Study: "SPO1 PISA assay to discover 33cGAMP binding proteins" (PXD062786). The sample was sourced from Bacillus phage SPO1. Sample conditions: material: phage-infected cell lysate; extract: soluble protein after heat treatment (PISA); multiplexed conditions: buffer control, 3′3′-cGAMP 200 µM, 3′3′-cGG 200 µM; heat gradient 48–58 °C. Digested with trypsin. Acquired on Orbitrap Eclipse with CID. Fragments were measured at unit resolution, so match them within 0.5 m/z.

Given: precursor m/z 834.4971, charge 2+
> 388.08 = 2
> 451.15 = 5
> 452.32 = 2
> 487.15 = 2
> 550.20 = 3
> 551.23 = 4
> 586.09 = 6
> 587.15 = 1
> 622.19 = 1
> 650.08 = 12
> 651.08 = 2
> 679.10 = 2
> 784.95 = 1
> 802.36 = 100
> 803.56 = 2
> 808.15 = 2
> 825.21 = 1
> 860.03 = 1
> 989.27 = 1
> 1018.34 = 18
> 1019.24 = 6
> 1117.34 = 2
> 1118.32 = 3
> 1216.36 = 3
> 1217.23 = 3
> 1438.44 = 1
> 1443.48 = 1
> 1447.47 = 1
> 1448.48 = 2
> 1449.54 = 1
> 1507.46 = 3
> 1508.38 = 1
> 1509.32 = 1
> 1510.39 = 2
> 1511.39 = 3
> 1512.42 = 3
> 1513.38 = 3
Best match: (tmtpro)-M(ox)VVPIEEVK(tmtpro)
Match probability: 99%
Modified residues: a TMTpro tag on the N-terminus, oxidation on M1 and a TMTpro tag on K9
Formula: C63[13C]14H132N12[15N]4O21S
Calculated monoisotopic mass: 1666.9825 Da
Matched intensity: 31%
Cleavages seen: 7 of 8
Species: Bacillus phage
Neutral mass: 1666.980 Da
Order taken from the database: P4-I5
Peaks accounted for: 451.15 (y(1)), 550.20 (y(2)), 679.10 (y(3)), 808.15 (y(4)), 1018.34 (y(6)), 1117.34 (y(7)), 1216.36 (y(8)), 551.23 (b(2)), 650.08 (b(3)), 989.27 (b(6)), 1118.32 (b(7)), 1217.23 (b(8)), 651.08 (b(3) M+1), 1019.24 (y(6) M+1)